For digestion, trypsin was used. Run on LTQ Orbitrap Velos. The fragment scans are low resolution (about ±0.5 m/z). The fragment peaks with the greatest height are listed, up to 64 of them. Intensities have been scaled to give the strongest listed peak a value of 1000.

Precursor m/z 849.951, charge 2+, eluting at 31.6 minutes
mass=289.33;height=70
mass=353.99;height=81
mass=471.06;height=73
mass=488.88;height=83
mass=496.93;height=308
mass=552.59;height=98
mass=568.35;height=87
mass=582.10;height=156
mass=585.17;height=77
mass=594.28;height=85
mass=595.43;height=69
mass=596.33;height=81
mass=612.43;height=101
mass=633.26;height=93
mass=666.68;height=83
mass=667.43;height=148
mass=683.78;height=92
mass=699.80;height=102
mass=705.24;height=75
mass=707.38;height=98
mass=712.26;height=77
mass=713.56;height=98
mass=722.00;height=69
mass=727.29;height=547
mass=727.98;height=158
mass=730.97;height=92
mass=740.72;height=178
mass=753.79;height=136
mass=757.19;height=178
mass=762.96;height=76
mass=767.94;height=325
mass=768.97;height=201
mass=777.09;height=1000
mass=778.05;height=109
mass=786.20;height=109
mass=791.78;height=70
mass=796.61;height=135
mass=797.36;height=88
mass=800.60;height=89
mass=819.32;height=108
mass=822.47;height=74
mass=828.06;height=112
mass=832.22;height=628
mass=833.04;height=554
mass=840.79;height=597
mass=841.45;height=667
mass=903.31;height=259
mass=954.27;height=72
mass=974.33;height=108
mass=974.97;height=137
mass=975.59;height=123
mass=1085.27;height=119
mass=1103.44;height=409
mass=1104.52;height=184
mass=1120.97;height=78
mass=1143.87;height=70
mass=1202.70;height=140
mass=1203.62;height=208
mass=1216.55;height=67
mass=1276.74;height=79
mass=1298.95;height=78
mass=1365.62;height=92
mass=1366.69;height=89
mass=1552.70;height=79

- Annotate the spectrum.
  y5+ = 612.43, y6+ +K = 740.72, y7+ +Y = 903.31, y8+ +A = 974.33, y9+ +E = 1103.44, y9++ = 552.59, y10+ +V = 1202.70, y11+ +Y = 1365.62, y11++ = 683.78, b5+ = 596.33, b7+ +EA = 796.61, b12++ = 727.29, b13+ +V = 1552.70, b13++ = 777.09, y5-H2O+ = 594.28, b6-H2O+ = 707.38, a5+ = 568.35, parent-H2O++ = 840.79, y9+ iso1 = 1104.52, y11+ iso1 = 1366.69

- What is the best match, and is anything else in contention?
  - GYIYVEAYKQTHVK: 99%

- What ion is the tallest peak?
  Ion b13++ is the peak at m/z 777.09: the first 13 residues (GYIYVEAYKQTHV), charge 2+.

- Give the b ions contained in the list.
  b5, b7, b12 and b13.

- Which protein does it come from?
  Transcription elongation factor SPT5 (SUPT5H, O00267), residues 223 to 236.

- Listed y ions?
  y5, y6, y7, y8, y9, y10 and y11.